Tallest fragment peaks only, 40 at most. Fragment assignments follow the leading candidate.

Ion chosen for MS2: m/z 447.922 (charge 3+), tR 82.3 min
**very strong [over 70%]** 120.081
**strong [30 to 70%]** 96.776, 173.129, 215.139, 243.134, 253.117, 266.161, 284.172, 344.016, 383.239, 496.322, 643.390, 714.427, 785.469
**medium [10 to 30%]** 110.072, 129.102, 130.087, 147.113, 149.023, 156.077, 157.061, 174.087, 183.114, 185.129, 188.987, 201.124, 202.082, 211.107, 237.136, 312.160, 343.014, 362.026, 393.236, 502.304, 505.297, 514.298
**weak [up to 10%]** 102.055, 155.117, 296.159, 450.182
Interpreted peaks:
ion	m/z
y(1)+ +K	147.113
y(2)+ +H	284.172
y(3)+ +V	383.239
y(4)+ +L	496.322
y(5)+ +F	643.390
y(6)+ +A	714.427
y(7)+ +A	785.469
y(7)++	393.236
y(9)++ +EI	514.298
b(2)+ +NS	202.082
y(1)-H2O+	129.102
y(1)-NH3+	130.087
y(2)-H2O+	266.161
y(9)-H2O++	505.297
a(2)+	174.087
SI-CO internal	173.129
SI-H2O internal	183.114
IA internal	185.129
SI internal	201.124
IE-CO internal	215.139
VH internal	237.136
IE internal	243.134
immonium E	102.055
immonium H	110.072
immonium F	120.081
Assignment: NSIEIAAFLVHK - 0.99
PTMs: none
Matched intensity: 76%
Backbone bonds with an ion: 9 of 11
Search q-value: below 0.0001
Source protein: Amidohydrolase AmhX (amhX, P54983)
Organism: Bacillus subtilis
Precursor neutral mass: 1340.744 Da

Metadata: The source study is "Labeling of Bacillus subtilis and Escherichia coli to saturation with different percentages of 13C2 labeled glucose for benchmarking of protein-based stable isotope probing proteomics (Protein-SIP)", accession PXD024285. Species in the dataset: Escherichia coli and Bacillus subtilis subsp. subtilis 6051-HGW. Experimental condition: strain: ATCC 6051; material: cells; medium: Bacillus minimal medium with glucose; treatment: glucose-2-13C labeling; dose: 0% 13C2 glucose (natural abundance). Protein digestion was performed with trypsin. Instrument used: Q Exactive Plus. Fragmentation used: HCD.